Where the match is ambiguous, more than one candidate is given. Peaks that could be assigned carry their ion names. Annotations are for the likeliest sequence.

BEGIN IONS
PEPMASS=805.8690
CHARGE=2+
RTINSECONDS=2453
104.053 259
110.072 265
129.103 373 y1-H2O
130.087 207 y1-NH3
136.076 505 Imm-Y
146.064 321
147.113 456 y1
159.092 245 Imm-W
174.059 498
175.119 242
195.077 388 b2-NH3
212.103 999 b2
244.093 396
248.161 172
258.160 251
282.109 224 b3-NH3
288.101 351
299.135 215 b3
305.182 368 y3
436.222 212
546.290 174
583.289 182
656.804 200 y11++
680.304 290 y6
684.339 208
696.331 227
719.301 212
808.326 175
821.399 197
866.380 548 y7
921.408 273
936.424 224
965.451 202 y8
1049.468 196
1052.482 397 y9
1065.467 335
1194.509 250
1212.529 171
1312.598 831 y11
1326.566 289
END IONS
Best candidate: NPSPYSVWTC(+57.02)NSAK 99%
Chemical formula: C70H103N19O23S; Mass error: +2.5 ppm; Explained intensity: 51%; Cleavages seen: 8 of 13; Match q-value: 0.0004; Source protein: Sushi, von Willebrand factor type A, EGF and pentraxin domain-containing protein 1-like (LOC116304347, A0A6P8IUS3); Location: 607-620; Precursor neutral mass: 1609.723 Da; Residues whose order the peaks leave open: N1-P2, P4-Y5, T9-N11, S12-A13

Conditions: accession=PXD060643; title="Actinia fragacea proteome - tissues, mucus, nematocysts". The specimen is from Actinia fragacea. Sample conditions: extract: SDT buffer protein extract, trypsin digest. The digestion used trypsin. Setup: Q Exactive HF, HCD.